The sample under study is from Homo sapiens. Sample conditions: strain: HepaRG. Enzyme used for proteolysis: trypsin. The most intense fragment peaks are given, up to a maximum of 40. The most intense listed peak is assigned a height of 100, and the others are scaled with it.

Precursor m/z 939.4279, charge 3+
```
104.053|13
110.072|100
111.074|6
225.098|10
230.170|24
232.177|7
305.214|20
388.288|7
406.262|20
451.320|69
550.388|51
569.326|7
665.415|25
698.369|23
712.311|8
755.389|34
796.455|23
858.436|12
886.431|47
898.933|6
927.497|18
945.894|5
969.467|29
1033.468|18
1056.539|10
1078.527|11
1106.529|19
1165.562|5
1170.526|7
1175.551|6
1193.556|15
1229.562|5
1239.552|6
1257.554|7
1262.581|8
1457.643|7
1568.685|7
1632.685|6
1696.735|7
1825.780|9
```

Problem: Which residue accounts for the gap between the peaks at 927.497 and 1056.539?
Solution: gap=129.042; residue=glutamate (E); residue mass=129.043

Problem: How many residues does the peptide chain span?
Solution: Peptide length = 18 residues.

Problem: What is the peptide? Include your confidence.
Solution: {"(tmtpro)-TYEGMM(ox)HSSC(cam)QQEMMDVK(tmtpro)": "almost certain"}

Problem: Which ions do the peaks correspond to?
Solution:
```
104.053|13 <imm(M)>
110.072|100 <imm(H)>
111.074|6 <imm(H) isotope>
225.098|10 <int(HS)>
230.170|24 <unassigned>
232.177|7 <unassigned>
305.214|20 <tag ion>
388.288|7 <unassigned>
406.262|20 <b1>
451.320|69 <y1>
550.388|51 <y2>
569.326|7 <b2>
665.415|25 <y3>
698.369|23 <b3>
712.311|8 <unassigned>
755.389|34 <b4>
796.455|23 <y4>
858.436|12 <a5>
886.431|47 <b5>
898.933|6 <unassigned>
927.497|18 <y5>
945.894|5 <unassigned>
969.467|29 <b6-CH4SO>
1033.468|18 <b6>
1056.539|10 <y6>
1078.527|11 <unassigned>
1106.529|19 <b7-CH4SO>
1165.562|5 <unassigned>
1170.526|7 <b7>
1175.551|6 <unassigned>
1193.556|15 <b8-CH4SO>
1229.562|5 <a8>
1239.552|6 <b8-H2O>
1257.554|7 <b8>
1262.581|8 <unassigned>
1457.643|7 <unassigned>
1568.685|7 <b11-CH4SO>
1632.685|6 <b11>
1696.735|7 <b12-CH4SO>
1825.780|9 <b13-CH4SO>
```

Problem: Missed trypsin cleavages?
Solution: None present.

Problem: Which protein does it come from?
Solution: Acyl-protein thioesterase 1 (LYPLA1, O75608), residues 202 to 219.

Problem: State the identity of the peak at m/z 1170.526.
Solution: m/z 1170.526 corresponds to b7, i.e. the first 7 residues (TYEGMMH), charge 1+.